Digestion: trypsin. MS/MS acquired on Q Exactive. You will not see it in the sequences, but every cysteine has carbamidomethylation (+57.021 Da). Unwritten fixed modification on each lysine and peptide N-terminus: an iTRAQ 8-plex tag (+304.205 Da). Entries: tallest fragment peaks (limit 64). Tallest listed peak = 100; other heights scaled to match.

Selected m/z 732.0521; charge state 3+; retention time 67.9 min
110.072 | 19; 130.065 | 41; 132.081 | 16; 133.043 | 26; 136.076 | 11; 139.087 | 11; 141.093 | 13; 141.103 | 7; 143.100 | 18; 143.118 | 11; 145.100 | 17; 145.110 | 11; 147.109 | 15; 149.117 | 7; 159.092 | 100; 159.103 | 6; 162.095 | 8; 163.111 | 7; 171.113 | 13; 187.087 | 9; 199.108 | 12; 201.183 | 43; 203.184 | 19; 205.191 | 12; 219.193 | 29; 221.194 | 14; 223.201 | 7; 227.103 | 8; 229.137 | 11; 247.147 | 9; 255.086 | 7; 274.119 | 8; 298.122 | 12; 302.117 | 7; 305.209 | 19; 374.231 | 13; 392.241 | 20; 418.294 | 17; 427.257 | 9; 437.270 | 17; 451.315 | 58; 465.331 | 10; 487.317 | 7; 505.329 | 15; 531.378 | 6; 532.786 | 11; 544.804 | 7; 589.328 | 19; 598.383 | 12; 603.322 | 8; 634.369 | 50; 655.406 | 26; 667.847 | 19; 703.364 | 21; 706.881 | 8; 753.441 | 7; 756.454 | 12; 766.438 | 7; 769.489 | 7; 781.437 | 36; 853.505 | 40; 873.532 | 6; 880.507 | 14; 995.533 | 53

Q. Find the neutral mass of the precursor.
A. Neutral mass = 3 × (m/z − 1.00728) = 2193.134 Da.

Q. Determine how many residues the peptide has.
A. The peptide has 13 residues.

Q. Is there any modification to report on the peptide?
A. Yes, the peptide has deamidation on Q3.

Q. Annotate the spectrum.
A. 451.315: y1 +K | 598.383: y2 +F | 655.406: y3 +G | 756.454: y4 +T | 853.505: y5 +P | 427.257: y5++ | 392.241: b1 +S | 505.329: b2 +I | 634.369: b3 +Q[Deamidated] | 781.437: b4 +F | 880.507: b5 +V | 995.533: b6 +D | 487.317: b2-H2O | 753.441: a4 | 171.113: internal PT-CO | 199.108: internal PT | 133.043: imm C(cam) | 159.092: imm W | 305.209: intact tag

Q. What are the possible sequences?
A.
#1 SIQ[Deamidated]FVDWCPTGFK, 0.99

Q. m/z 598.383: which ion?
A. The ion observed at m/z 598.383 is y2. It represents the last 2 residues (FK), charge 1+.

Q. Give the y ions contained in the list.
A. y1, y2, y3, y4 and y5.

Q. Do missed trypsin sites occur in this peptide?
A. Missed cleavages: none.